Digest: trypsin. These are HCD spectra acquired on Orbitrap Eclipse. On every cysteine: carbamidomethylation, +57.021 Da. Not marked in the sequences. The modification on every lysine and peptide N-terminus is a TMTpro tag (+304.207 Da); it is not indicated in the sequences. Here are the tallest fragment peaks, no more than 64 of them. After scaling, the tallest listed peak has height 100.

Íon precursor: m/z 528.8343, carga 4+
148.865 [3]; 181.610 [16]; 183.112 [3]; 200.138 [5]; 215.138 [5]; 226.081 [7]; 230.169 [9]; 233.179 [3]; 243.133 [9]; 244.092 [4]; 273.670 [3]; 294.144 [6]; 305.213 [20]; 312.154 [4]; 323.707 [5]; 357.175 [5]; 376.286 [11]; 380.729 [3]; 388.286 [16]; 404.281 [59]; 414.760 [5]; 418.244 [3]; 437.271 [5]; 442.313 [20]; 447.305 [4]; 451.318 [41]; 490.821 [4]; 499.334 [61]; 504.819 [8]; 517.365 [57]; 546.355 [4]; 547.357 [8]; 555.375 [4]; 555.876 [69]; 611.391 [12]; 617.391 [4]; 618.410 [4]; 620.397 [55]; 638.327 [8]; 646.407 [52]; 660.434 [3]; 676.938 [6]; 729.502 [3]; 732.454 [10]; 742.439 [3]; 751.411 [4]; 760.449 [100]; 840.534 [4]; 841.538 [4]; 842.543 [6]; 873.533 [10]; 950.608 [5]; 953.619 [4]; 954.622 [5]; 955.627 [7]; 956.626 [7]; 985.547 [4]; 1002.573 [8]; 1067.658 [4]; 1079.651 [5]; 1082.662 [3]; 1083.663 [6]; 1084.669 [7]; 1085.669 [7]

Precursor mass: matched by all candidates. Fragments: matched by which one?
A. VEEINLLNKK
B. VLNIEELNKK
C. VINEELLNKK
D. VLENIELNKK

D fits best. b and y ions matched: 6 for A, 9 for B, 9 for C and 12 for D.

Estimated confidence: confident, 99%
Fragment assignments: 215.138 int. LE-CO | 226.081 int. EN-H2O | 243.133 int. LE | 244.092 int. EN | 305.213 whole tag | 357.175 int. LEN | 376.286 a1 | 404.281 b1 | 442.313 y2++ | 451.318 y1 | 490.821 y3-NH3++ | 499.334 y3++ | 517.365 b2 | 547.357 y4-NH3++ | 555.876 y4++ | 611.391 y5-H2O++ | 618.410 a3 | 620.397 y5++ | 646.407 b3 | 660.434 int. LNK | 676.938 y6++ | 732.454 a4 | 742.439 b4-H2O | 760.449 b4 | 873.533 b5 | 985.547 b6-NH3 | 1002.573 b6